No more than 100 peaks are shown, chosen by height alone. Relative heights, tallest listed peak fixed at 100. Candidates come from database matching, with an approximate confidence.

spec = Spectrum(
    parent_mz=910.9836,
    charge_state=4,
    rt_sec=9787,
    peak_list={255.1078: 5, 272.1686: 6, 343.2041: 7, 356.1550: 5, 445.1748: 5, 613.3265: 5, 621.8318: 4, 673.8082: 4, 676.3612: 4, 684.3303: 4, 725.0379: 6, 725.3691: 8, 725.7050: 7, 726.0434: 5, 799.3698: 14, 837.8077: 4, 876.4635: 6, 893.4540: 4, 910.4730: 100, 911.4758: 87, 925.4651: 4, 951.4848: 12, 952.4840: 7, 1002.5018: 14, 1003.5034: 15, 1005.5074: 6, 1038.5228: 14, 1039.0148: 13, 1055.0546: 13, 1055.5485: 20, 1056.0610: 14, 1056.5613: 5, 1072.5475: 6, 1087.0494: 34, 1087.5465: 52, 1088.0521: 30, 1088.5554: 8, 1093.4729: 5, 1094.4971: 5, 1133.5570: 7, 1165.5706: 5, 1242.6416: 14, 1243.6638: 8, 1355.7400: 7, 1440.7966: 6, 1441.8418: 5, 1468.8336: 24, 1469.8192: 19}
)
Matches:
  NASTFINRPALGILPPENFVDKLQESLM(+15.99)SVAPR, probability 90%
Mods: oxidation on M28 | Molecular formula: C162H262N44O49S | Calculated mass: 3639.9083 Da | Error: -0.8 ppm | Species: Mus musculus | Neutral mass: 3639.905 Da | Cleavage: one end was not made by the enzyme
Assignments: b3-H2O at 255.1078; y2 at 272.1686; y3 at 343.2041; b4-H2O at 356.1550; b12-NH3^2 at 613.3265; b12^2 at 621.8318; internal-PPENFV at 684.3303; y19^3 at 725.0379; y19^3 iso1 at 725.3691; y19^3 iso2 at 725.7050; y19^3 iso3 at 726.0434; y8 at 876.4635; y16^2 at 925.4651; b26^3 at 951.4848; y9 at 1005.5074; y18^2 at 1038.5228; y19-CH4SO^2 at 1055.0546; y19-CH4SO^2 iso1 at 1055.5485; b10 at 1072.5475; y19^2 at 1087.0494; y19^2 iso1 at 1087.5465; y19^2 iso2 at 1088.0521; y19^2 iso3 at 1088.5554; y10 at 1133.5570; b12 at 1242.6416; b13 at 1355.7400; b14 at 1468.8336

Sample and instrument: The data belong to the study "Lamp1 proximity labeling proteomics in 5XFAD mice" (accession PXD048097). Material from Mus musculus was analysed. Protease for the digest: trypsin. Precursors were fragmented using HCD; instrument: Q Exactive.